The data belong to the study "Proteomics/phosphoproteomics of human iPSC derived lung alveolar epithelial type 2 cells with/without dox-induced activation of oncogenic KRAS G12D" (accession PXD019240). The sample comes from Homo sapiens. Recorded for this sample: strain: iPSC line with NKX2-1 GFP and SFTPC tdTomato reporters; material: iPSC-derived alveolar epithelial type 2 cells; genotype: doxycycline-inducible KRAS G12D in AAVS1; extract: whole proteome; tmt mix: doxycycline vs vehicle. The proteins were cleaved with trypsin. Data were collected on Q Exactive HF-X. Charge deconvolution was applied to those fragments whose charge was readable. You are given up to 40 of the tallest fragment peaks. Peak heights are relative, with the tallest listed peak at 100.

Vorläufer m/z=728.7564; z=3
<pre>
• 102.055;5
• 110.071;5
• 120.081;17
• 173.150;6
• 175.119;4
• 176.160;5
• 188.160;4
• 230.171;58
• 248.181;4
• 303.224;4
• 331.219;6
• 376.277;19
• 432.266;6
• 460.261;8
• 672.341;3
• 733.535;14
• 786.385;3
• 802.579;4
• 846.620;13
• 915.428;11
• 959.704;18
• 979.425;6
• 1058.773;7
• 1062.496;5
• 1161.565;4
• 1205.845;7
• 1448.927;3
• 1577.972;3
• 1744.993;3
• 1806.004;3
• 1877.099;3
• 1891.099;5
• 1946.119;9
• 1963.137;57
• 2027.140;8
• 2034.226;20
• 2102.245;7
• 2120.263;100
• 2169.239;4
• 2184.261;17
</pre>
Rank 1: (+229.16)-TEM(+15.99)ENEFVLIK(+229.16)K(+229.16)
Certainty: 0.99
Elemental formula: C90[13C]12H169N18[15N]3O28S
Theoretical neutral mass: 2183.2480 Da
Error: -0.3 ppm
Intensity explained: 49%
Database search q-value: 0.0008
Order not shown by the fragments: N5-E6
Peak annotations: 230.171 [tag ion] | 376.277 [y1] | 959.704 [y4] | 120.081 [immonium F] | 2184.261 [precursor] | 733.535 [y2] | 846.620 [y3] | 915.428 [b6-CH4SO] | 460.261 [b2] | 1205.845 [y6] | 1058.773 [y5] | 979.425 [b6] | 432.266 [a2] | 331.219 [b1] | 1062.496 [b7-CH4SO] | 102.055 [immonium E] | 1161.565 [b8-CH4SO] | 303.224 [a1] | 1448.927 [y8] | 1577.972 [y9] | 786.385 [b5-CH4SO] | 672.341 [b4-CH4SO] | 1744.993 [b11-CH4SO]